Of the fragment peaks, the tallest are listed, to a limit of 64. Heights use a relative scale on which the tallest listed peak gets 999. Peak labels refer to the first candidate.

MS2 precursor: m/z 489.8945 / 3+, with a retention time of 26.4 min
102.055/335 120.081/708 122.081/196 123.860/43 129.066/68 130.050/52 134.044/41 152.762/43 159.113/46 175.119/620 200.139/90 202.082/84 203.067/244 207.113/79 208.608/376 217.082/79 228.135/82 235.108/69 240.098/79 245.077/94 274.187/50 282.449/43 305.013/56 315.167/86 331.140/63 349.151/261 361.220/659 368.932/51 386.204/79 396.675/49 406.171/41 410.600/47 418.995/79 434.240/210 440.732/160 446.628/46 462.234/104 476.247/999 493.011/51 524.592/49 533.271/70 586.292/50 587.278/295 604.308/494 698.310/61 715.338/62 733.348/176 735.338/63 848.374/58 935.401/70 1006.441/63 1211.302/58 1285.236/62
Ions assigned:
y1	175.119
y2	274.187
y3	361.220
y4	476.247
y5	604.308
y6	733.348
y7	848.374
y8	935.401
y9	1006.441
b2	235.108
b3	349.151
b4	462.234
b5	533.271
b7	735.338
y5-H2O	586.292
y5-NH3	587.278
y6-H2O	715.338
b3-H2O	331.140
a2	207.113
a4	434.240
int(NL-CO)	200.139
int(SN)	202.082
int(SD)	203.067
int(DE-CO)	217.082
int(NL)	228.135
int(DE)	245.077
int(SNL)	315.167
int(SNLA)	386.204
imm E	102.055
imm F	120.081
First choice: FSNLASDEQDSVR
Reliability: 0.99
Alternatives: none close
Monoisotopic mass: 1466.6638 Da
Species: Mus musculus
Peptide ends: one end was not made by the enzyme
Order not fixed by the main ion series: F1-S2

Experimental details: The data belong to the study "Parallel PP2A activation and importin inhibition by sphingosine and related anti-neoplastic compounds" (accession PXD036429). The biological material was derived from Mus musculus. The sample: material: recombinant PPP2R1A protein; treatment: 893-diazirine UV crosslinking; dose: 10 µM probe. The sample was digested using trypsin. Measured on Q Exactive HF (HCD).